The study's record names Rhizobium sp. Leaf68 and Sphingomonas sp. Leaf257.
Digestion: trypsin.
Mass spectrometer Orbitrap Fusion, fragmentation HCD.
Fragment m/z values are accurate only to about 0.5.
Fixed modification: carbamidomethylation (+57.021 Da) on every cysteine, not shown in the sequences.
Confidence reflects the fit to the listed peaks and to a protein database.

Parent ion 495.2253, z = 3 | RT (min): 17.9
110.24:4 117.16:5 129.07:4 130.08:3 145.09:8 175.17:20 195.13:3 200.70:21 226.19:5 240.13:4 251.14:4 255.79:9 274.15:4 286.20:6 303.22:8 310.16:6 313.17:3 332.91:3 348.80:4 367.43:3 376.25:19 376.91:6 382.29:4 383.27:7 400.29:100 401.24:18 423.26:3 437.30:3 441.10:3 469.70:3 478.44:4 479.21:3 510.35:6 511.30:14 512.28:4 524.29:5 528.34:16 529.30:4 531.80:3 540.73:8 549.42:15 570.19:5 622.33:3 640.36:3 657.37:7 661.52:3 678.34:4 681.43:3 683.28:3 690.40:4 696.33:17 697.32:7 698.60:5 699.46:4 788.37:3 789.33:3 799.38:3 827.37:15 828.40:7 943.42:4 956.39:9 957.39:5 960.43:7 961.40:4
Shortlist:
* SGEIHGDMEQPQR	firm
Molecular formula: C59H94N20O23S
Error: +1.3 ppm
Matched intensity: 74%
Bond coverage: 10 of 12
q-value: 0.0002
Precursor neutral mass: 1482.654 Da
Residues whose order the peaks leave open: S1-G2, G6-D7
Fragment annotation: 400.29 y3, 200.70 y3(2+), 175.17 y1, 401.24 y3 13C, 696.33 b7, 528.34 y4, 827.37 b8, 549.42 y9(2+), 511.30 y4-NH3, 956.39 b9, 145.09 b2, 540.73 y9-NH3(2+) or y9-H2O(2+), 303.22 y2, 697.32 b7 13C, 383.27 y3-NH3, 657.37 y5, 960.43 y8, 828.40 b8 13C, 510.35 y4-H2O, 286.20 y2-NH3, 117.16 a2, 524.29 b5, 957.39 b9 13C, 348.80 b7(2+), 529.30 y4 13C, 110.24 imm(H), 961.40 y8 13C, 382.29 y3-H2O, 274.15 b3, 678.34 b7-H2O, 512.28 y4-NH3 13C, 640.36 y5-NH3, 788.37 y6